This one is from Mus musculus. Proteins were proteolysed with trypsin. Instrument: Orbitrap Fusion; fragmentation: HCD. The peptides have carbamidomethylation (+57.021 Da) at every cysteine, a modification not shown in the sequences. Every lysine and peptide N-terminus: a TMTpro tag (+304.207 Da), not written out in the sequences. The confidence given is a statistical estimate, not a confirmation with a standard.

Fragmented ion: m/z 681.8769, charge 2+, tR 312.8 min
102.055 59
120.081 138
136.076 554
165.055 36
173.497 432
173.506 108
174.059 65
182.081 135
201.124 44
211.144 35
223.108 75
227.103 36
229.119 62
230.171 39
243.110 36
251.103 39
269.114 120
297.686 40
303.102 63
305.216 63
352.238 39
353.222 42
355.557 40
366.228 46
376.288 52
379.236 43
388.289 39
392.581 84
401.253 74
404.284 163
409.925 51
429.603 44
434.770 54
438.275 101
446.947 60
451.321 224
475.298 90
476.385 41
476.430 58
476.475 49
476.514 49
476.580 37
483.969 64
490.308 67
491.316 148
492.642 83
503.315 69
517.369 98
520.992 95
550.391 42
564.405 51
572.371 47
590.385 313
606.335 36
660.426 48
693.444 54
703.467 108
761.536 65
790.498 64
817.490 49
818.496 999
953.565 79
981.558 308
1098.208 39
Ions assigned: imm(Y) at 136.076; y1 at 182.081; LS internal at 201.124; LD internal at 229.119; y2-18 at 251.103; y2 at 269.114; intact tag at 305.216; a1 at 376.288; b1 at 404.284; b2 at 491.316; b3-18 at 572.371; b3 at 590.385; b4 at 703.467; a5 at 790.498; b5 at 818.496; a6 at 953.565; b6 at 981.558
Candidate sequences:
  VSVLDYLSY	near certain
Mods: only the fixed ones
Molecular formula: C58[13C]7H100N10[15N]2O19
Monoisotopic mass: 1361.7403 Da
Share of listed intensity explained: 50%
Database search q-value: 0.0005
From protein: Prolyl 4-hydroxylase subunit alpha-1 (P4ha1, Q60715)
Protein positions: 205-213
Measured neutral mass: 1361.739 Da
Cleavage: one end was not made by the enzyme